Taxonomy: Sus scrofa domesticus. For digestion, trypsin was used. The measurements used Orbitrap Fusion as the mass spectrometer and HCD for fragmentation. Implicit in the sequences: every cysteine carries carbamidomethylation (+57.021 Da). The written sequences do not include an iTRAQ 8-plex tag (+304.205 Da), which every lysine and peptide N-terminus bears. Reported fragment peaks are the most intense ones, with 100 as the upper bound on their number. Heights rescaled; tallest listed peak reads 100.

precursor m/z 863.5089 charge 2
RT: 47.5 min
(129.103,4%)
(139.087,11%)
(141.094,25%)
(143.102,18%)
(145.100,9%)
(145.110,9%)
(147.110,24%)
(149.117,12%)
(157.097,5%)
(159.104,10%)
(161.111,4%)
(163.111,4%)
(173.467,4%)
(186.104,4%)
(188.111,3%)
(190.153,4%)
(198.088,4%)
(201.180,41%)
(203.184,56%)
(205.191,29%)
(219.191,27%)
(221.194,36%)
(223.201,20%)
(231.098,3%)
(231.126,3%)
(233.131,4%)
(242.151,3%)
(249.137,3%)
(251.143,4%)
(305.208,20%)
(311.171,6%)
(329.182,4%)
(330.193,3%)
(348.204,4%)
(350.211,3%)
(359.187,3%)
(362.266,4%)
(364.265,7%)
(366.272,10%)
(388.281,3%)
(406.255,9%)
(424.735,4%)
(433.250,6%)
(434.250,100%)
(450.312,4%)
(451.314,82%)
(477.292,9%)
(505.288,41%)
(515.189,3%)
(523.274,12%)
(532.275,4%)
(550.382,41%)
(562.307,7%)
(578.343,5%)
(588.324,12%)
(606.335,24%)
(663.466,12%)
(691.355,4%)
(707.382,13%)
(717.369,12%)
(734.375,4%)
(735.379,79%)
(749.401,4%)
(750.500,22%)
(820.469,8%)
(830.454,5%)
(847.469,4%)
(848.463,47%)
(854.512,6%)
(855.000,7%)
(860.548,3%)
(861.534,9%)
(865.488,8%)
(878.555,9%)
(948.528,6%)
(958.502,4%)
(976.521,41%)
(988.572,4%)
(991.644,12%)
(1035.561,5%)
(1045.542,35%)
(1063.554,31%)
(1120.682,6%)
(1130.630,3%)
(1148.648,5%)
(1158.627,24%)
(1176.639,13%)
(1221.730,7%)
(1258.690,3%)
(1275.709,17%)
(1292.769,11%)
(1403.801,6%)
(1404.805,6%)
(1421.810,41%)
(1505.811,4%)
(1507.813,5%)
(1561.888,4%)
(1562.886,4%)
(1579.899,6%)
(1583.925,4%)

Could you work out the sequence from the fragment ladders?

With m/z 863.5089 and charge 2+, the precursor has a neutral mass of 1725.003 Da.

Start at 19.018 (water plus a proton) and follow the y series from the C-terminus:
y1 451.314: +432.296 = K(+304.21)
y2 550.382: +99.068 = V
y3 663.466: +113.084 = L/I
y4 750.500: +87.034 = S
y5 878.555: +128.055 = Q
y6 991.644: +113.089 = L/I
y7 1120.682: +129.038 = E
y8 1221.730: +101.048 = T
y9 1292.769: +71.039 = A
Going from the last y ion to the whole peptide (MH+): 433.24 = E with the terminal +304.21

b ions read from the N-terminal end; the starting point is a proton (1.007):
b1 434.250: +433.243 = E with the terminal +304.21
b2 505.288: +71.038 = A
b3 606.335: +101.047 = T
b4 735.379: +129.044 = E
b5 848.463: +113.084 = L/I
b6 976.521: +128.058 = Q
b7 1063.554: +87.033 = S
b8 1176.639: +113.085 = L/I
b9 1275.709: +99.070 = V
Last b ion to MH+ minus water: 432.29 = K(+304.21)

Answer: the peptide is EATELQSIVK, with calculated mass 1725.013 Da. The steps do not tell L from I, so the letters chosen there are not shown by the ladders.

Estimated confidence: 99%
Ion assignments: int. TE (231.098); int. LQS-H2O (311.171); int. LQS (329.182); a1 (406.255); b1 (434.250); y1 (451.314); a2 (477.292); b2 (505.288); y2 (550.382); a3 (578.343); b3-H2O (588.324); b3 (606.335); y3 (663.466); a4 (707.382); b4-H2O (717.369); b4 (735.379); y4 (750.500); a5 (820.469); b5-H2O (830.454); b5 (848.463); precursor-H2O^2 (854.512); precursor-NH3^2 (855.000); y5-H2O (860.548); y5-NH3 (861.534); y5 (878.555); a6 (948.528); b6-H2O (958.502); b6 (976.521); y6 (991.644); a7 (1035.561); b7-H2O (1045.542); b7 (1063.554); y7 (1120.682); a8 (1148.648); b8-H2O (1158.627); b8 (1176.639); y8 (1221.730); b9-NH3 (1258.690); b9 (1275.709); y9 (1292.769)